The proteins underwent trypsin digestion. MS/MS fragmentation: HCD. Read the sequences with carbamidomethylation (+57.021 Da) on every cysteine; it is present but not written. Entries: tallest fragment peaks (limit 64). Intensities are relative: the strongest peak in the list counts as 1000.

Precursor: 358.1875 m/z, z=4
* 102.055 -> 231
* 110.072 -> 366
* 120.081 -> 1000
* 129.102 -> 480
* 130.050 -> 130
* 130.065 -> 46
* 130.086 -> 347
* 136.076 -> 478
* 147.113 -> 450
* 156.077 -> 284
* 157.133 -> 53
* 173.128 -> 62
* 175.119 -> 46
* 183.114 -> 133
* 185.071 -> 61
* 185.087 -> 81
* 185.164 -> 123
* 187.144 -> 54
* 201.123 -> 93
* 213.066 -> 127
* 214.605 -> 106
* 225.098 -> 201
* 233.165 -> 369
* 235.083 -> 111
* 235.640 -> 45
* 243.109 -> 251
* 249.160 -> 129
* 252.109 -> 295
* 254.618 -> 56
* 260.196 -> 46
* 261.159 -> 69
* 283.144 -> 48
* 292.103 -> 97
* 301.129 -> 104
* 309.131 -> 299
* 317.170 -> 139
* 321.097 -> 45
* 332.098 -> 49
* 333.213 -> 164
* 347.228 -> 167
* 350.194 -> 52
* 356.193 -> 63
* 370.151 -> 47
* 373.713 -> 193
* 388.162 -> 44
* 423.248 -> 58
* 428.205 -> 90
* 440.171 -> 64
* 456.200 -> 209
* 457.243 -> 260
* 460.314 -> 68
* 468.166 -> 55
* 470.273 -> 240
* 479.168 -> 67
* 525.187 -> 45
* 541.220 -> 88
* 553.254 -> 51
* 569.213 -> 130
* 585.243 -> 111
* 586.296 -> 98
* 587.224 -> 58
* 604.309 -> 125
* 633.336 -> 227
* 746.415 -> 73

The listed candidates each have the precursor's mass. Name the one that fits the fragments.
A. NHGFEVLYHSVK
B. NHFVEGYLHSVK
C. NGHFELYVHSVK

Answer: A

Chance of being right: 0.99
Marked peaks:
- 102.055: immonium E
- 110.072: immonium H
- 120.081: immonium F
- 129.102: y1-H2O
- 130.086: y1-NH3
- 136.076: immonium Y
- 147.113: y1
- 225.098: internal-HS
- 235.083: b2-NH3
- 235.640: y4 2+
- 252.109: b2
- 292.103: b3-NH3
- 301.129: internal-YH
- 309.131: b3
- 317.170: y5 2+
- 333.213: y3
- 370.151: internal-YHS-H2O
- 373.713: y6 2+
- 388.162: internal-YHS
- 423.248: y7 2+
- 428.205: a4
- 456.200: b4
- 470.273: y4
- 585.243: b5
- 633.336: y5
- 746.415: y6